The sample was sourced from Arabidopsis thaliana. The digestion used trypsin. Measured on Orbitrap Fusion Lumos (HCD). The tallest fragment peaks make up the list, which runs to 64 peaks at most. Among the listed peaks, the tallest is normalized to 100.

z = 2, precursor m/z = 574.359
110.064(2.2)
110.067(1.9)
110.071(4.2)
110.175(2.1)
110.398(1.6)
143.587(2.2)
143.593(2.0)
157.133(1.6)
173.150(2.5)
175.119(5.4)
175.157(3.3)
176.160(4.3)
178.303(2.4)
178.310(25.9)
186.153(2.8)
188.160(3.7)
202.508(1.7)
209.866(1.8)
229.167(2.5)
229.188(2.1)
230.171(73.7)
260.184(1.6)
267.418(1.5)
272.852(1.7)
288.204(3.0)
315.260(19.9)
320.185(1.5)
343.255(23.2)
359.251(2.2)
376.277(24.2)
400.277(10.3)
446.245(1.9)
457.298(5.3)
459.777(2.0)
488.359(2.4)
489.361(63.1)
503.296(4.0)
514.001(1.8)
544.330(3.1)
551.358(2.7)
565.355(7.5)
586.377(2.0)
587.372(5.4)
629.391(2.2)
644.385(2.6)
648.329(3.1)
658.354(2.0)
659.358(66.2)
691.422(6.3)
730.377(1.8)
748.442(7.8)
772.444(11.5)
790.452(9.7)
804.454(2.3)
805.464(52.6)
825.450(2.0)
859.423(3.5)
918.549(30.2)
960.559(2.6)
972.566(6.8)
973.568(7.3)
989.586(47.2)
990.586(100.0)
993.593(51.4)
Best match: (+229.16)-LGGSDLK(+229.16)
Confidence: 0.99
Modifications: a TMT 6/10/11-plex tag on the N-terminus and a TMT 6/10/11-plex tag on K7; Elemental formula: C45[13C]8H92N10[15N]2O15; Monoisotopic mass: 1146.7014 Da; Cleavages seen: 6 of 6; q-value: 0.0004
Annotated peaks: cleaved tag at 230.171; b5 at 659.358; y2 at 489.361; y6 at 805.464; y1 at 376.277; b1 at 343.255; a1 at 315.260; b6 at 772.444; b2 at 400.277; y5 at 748.442; prec-H2O(2+) at 565.355; y4 at 691.422; b3 at 457.298; b4 at 544.330; y1-NH3 at 359.251; y3-H2O at 586.377